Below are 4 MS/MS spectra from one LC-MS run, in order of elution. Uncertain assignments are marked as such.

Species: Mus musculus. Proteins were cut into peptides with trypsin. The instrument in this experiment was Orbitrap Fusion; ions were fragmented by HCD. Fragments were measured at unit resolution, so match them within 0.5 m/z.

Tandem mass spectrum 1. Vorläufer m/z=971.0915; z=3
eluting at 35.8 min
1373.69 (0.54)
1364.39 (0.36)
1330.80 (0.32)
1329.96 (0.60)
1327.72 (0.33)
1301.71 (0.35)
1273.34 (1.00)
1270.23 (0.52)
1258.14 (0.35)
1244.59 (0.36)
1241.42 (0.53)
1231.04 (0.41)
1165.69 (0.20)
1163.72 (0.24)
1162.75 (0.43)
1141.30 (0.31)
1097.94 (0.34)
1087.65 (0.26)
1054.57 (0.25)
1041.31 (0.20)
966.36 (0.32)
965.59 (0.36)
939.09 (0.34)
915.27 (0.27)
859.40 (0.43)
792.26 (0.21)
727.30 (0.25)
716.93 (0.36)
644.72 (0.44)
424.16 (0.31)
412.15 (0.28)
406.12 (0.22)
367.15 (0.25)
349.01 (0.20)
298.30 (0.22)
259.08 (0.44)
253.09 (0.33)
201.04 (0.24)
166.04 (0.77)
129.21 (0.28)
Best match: SGGGGGGGGSWGGRSNSGPYR[Dimethyl]GGYGGGYGGGSF
Reliability: 30%
Marked peaks:
166.04,y1
253.09,y2
259.08,b4
367.15,y4
406.12,y5-18
412.15,b7-18
424.16,y5
644.72,b16^2
716.93,b18^2
939.09,b21^2
1141.30,y23^2
1162.75,b27^2
1241.42,y26^2
1244.59,b28^2
1270.23,y27^2
1273.34,b29^2
1301.71,b30^2
1329.96,b31^2
1373.69,b32^2

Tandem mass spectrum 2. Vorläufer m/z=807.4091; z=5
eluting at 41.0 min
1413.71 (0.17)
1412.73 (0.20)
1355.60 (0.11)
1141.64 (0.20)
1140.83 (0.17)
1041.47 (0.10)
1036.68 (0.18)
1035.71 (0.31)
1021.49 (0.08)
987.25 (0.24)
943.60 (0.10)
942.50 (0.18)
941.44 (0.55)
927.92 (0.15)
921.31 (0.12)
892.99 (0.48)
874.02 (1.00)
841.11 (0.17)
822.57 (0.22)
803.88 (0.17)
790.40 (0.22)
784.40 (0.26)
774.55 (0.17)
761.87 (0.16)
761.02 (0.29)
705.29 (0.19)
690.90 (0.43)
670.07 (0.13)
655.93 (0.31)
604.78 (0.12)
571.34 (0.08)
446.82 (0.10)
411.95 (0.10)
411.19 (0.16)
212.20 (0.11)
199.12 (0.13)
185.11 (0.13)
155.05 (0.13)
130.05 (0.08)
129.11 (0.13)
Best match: GAVIRQNSDPTSEGPGPSPNPPSWVRPDNEAPPKVPQR selected as M+2
Reliability: 80%
Marked peaks:
129.11,b2
446.82,y8^2
790.40,y21^3
822.57,y22^3
874.02,y24^3
892.99,y25^3
927.92,b27^3
941.44,b9
942.50,b9 isotope
987.25,y17^2
1035.71,y18^2
1355.60,b13
1412.73,b14
1413.71,b14 isotope

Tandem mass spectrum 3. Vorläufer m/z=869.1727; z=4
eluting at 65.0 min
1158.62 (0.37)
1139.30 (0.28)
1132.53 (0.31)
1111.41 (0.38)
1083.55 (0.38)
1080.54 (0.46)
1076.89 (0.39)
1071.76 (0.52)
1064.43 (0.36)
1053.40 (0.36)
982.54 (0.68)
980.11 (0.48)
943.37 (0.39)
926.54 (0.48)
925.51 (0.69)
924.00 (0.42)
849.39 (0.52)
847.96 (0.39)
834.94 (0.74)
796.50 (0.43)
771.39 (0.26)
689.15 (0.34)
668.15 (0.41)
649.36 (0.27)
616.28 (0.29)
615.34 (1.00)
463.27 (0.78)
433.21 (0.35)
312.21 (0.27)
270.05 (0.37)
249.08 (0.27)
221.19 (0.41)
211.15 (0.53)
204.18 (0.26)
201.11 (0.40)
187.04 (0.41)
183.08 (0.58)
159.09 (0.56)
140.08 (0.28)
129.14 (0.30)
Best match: SVGDGETVEFDVVEGEKGAEAANVTGPGGVPVQGSK selected as M+1
Reliability: 70%
Runners-up: SVGDGETVEFDVVEGEKGAEAAN[Deamidated]VTGPGGVPVQGSK - 20%
The 1 Da shift has two readings: isotope or deamidation.
Marked peaks for the leading candidate:
129.14,y1-18
159.09,a2
187.04,b2
463.27,y10^2
615.34,y6
616.28,y6 isotope
771.39,y8
925.51,y10
926.54,y10 isotope
943.37,y29^3
982.54,y11
1053.40,b21^2
1083.55,y12

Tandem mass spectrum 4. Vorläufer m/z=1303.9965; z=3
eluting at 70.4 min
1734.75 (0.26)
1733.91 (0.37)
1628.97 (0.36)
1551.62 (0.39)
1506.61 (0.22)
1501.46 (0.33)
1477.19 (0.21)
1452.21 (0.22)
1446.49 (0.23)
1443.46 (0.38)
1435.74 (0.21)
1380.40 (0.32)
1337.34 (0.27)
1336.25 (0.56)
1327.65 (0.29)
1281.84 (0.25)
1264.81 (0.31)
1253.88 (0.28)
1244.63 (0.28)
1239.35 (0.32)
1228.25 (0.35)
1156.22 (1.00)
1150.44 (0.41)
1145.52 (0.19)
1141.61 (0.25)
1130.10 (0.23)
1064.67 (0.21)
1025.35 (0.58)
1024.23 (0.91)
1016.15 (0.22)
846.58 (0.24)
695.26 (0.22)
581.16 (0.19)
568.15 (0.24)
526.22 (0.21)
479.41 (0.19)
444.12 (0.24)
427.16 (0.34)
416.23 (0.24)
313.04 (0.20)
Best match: unassigned